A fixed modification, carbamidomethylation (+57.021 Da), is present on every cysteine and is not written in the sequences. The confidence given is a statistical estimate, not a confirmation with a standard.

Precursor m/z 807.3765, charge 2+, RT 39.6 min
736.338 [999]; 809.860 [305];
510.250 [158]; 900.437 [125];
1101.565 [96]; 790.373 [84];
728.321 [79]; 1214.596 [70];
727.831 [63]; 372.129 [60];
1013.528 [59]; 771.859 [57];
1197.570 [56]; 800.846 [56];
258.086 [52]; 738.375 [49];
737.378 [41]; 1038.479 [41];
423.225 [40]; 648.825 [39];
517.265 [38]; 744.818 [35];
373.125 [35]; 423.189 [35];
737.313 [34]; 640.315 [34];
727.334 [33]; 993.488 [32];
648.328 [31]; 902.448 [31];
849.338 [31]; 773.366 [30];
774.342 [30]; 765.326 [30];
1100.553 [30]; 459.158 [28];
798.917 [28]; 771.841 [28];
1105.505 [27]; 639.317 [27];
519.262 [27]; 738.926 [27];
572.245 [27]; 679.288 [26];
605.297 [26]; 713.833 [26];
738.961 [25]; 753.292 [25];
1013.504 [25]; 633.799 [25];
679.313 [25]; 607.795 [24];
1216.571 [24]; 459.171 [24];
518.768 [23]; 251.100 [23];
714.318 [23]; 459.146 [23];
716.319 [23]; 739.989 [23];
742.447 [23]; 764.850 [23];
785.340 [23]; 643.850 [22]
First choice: AAPCNSIYNISFEK, probability 99%
Elemental formula: C71H108N18O23S; Error: -10.6 ppm; Explained intensity: 52%; Cleavages seen: 9 of 13; Neutral mass: 1612.738 Da; Peptide ends: one end was not made by the enzyme
Annotated peaks:
ion	m/z
y12 2+	736.34
y4	510.25
y7	900.44
y10	1214.60
y12-NH3 2+	727.83
PCN internal	372.13
y8	1013.53
y13 2+	771.86
y10-NH3	1197.57
PC internal	258.09
y6	737.38
y3	423.23
y12-H2O 2+	727.33
y9	1100.55
PCNSI internal	572.25
y11-NH3 2+	679.31
y10 2+	607.80
b7	714.32

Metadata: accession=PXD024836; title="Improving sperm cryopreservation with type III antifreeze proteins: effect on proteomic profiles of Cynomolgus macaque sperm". The sample: organism: Macaca fascicularis; material: sperm. Proteins were subjected to digestion with trypsin. For these measurements the instrument was timsTOF Pro.